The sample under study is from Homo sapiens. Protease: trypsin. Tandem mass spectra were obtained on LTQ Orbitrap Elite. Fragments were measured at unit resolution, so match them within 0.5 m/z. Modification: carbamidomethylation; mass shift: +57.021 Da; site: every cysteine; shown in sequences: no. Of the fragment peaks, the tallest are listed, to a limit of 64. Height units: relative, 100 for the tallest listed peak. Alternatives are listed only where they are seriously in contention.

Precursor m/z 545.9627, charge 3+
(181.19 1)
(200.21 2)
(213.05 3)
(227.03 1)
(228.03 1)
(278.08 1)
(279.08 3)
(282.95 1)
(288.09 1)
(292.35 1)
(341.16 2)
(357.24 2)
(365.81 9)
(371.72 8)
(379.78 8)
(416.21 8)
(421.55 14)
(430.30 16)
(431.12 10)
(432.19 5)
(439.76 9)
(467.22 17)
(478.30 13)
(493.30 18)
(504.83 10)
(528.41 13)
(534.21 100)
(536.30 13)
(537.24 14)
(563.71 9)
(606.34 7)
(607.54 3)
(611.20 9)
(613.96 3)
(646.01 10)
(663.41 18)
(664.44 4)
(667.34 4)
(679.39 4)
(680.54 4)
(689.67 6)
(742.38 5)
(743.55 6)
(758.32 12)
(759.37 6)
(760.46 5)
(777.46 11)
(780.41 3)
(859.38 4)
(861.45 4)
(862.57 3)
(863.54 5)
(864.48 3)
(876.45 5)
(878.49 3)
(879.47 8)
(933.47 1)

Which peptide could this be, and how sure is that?
DR(+6.02)EGFFTNGLTLGAK(+4.03) (0.99)

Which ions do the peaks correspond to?
279.08: y3 | 379.78: b6++ | 430.30: b7++ | 439.76: y9++ | 478.30: b8-H2O++ | 493.30: y5 | 563.71: b10-NH3++ or b10-H2O++ | 606.34: y6 | 607.54: y6 13C | 611.20: b5 | 663.41: y7 | 664.44: y7 13C | 679.39: b12++ | 743.55: b14++ | 758.32: b6 | 759.37: b6 13C | 777.46: y8 | 859.38: b7 | 861.45: y9-NH3 | 862.57: y9-NH3 13C | 878.49: y9

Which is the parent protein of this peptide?
Profilin-2 (PFN2, P35080), residues 55 to 69.

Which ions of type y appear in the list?
y3, y5, y6, y7, y8 and y9.